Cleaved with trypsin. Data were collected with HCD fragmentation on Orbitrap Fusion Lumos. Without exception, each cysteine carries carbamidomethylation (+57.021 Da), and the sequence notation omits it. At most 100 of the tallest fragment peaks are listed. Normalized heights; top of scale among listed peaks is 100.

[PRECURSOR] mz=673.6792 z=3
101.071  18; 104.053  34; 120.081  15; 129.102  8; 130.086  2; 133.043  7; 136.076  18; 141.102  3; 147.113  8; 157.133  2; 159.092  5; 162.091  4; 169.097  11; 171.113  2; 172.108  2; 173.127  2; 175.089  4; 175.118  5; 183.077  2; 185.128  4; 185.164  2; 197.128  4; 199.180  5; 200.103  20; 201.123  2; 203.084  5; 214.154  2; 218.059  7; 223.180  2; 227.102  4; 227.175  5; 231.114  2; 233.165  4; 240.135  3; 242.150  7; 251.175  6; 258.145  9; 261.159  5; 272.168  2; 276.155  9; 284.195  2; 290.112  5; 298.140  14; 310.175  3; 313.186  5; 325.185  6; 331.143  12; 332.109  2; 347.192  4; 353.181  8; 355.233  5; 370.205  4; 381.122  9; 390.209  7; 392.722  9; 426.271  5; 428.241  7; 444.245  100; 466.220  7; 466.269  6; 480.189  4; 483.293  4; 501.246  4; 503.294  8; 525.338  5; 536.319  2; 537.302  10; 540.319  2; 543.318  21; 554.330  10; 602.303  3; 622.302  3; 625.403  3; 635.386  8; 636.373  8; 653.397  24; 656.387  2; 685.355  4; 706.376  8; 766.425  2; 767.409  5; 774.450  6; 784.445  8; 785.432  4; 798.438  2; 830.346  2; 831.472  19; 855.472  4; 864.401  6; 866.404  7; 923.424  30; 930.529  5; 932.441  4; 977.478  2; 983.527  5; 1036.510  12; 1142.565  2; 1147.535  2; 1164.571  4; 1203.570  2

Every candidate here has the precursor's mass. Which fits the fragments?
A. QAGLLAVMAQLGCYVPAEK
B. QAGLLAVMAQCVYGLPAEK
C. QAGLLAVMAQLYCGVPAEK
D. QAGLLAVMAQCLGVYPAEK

Which one? A, QAGLLAVMAQLGCYVPAEK. b and y ion matches: 18 for A, 14 for B, 16 for C and 15 for D.

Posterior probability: 90%
Assignments:
mz,ion
101.071,a_1
104.053,imm(M)
129.102,y_1-H2O
130.086,y_1-NH3
133.043,imm(C(cam))
136.076,imm(Y)
141.102,int(PA-CO)
147.113,y_1
157.133,int(LA-CO)
169.097,int(PA)
171.113,int(GL)
172.108,a_2
175.089,int(MA-CO)
183.077,b_2-NH3
185.128,int(LA)
197.128,int(VP)
199.180,int(LL-CO)
200.103,b_2
203.084,int(MA)
214.154,int(QL-CO)
218.059,int(GC)
227.175,int(LL)
231.114,int(VM)
242.150,int(QL)
258.145,y_2-H2O
276.155,y_2
284.195,int(GLL)
298.140,int(PAE)
313.186,int(AQL)
331.143,int(MAQ)
347.192,y_3
353.181,b_4-NH3
355.233,int(AGLL)
370.205,b_4
381.122,int(GCY)
444.245,y_4
466.269,b_5-NH3
480.189,int(GCYV)
483.293,b_5
536.319,b_6-H2O
537.302,b_6-NH3
543.318,y_5
554.330,b_6
625.403,a_7
635.386,b_7-H2O
636.373,b_7-NH3
653.397,b_7
706.376,y_6
766.425,b_8-H2O
767.409,b_8-NH3
784.445,b_8
855.472,b_9
866.404,y_7
923.424,y_8
983.527,b_10
1036.510,y_9
1147.535,y_10-NH3
1164.571,y_10